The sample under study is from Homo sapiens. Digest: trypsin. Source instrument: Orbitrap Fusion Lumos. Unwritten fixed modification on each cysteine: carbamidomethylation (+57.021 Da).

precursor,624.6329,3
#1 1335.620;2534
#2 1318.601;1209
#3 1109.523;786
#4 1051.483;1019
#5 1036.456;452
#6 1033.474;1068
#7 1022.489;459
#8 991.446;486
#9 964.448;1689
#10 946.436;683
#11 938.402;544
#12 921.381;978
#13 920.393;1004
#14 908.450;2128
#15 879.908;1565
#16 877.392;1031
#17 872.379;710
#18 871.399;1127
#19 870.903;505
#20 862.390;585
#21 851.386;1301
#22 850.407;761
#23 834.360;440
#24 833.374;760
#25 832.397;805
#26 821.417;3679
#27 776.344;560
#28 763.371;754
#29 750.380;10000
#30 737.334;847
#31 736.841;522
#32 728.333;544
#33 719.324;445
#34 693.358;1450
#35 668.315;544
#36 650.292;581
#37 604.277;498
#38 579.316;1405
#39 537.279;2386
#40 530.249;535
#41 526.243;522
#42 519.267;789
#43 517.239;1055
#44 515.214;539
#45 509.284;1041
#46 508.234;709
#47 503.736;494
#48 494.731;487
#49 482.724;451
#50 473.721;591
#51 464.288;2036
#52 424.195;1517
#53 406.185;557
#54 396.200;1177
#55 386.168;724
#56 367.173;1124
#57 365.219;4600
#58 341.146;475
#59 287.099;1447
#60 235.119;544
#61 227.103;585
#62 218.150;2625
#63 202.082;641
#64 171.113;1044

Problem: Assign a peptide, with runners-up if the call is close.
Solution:
- LGTQHPESNSAGNDVFAK | 0.99

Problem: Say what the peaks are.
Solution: 750.380 y7, 365.219 y3, 821.417 y8, 218.150 y2, 1335.620 y13, 537.279 b5, 908.450 y9, 464.288 y4, 964.448 b9, 879.908 y17^2, 424.195 GTQH internal, 693.358 y6, 287.099 GND internal, 579.316 y5, 1318.601 y13-NH3, 871.399 y17-NH3^2, 367.173 TQH internal, 1033.474 b10-H2O, 517.239 b10-H2O^2, 171.113 b2, 509.284 a5, 1051.483 b10, 832.397 b8-H2O, 519.267 b5-H2O, 1109.523 y11, 850.407 b8, 833.374 b8-NH3, 763.371 b7, 386.168 GNDV internal, 946.436 b9-H2O, 202.082 SN internal, 473.721 b9-H2O^2, 227.103 PE internal, 668.315 y13^2, 235.119 HP internal, 728.333 y14-NH3^2, 515.214 PESNS internal, 736.841 y14^2, 526.243 b10^2, 870.903 y17-H2O^2, 1022.489 y10, 482.724 b9^2

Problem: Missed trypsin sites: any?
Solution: It has none.